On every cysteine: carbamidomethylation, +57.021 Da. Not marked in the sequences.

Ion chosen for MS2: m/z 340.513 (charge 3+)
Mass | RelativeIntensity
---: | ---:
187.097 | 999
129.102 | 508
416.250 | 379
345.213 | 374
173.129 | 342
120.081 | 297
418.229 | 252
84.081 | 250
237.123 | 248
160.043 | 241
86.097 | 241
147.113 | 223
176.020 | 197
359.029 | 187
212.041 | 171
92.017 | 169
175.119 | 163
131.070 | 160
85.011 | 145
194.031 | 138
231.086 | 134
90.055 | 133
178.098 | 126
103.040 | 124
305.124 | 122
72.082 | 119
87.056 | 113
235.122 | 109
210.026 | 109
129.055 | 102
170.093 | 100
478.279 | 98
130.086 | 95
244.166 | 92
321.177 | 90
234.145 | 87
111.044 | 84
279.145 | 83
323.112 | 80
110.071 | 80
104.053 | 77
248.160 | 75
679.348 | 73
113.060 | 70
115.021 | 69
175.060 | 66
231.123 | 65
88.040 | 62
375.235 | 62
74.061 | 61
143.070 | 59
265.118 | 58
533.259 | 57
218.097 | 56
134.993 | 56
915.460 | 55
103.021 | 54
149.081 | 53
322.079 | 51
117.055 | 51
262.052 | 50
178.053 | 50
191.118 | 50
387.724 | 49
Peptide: NMLKDPSSK - 99%
Theoretical neutral mass: 1018.5117 Da; Backbone bonds with an ion: 6 of 8; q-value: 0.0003; Protein's organism: Saccharomyces cerevisiae
Fragment ions: y1^2 at 74.061; immonium K-NH3 at 84.081; immonium L/I at 86.097; a1 at 87.056; immonium D at 88.040; immonium M at 104.053; y1-H2O at 129.102; y1-NH3 at 130.086; y1 at 147.113; a2 at 218.097; y2 at 234.145; y3 at 321.177; y7^2 at 387.724; y4 at 418.229; y5 at 533.259

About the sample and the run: The study's record names Chlamydomonas reinhardtii and Saccharomyces cerevisiae. Experimental condition: material: cell lysate; medium: full medium with 2% glucose; extract: GFP-Trap co-immunoprecipitation, on-bead tryptic digest. Proteins were cut into peptides with trypsin. Mass spectrometer: Q Exactive HF. Fragment m/z values are singly charged equivalents where a charge could be assigned, and as recorded otherwise.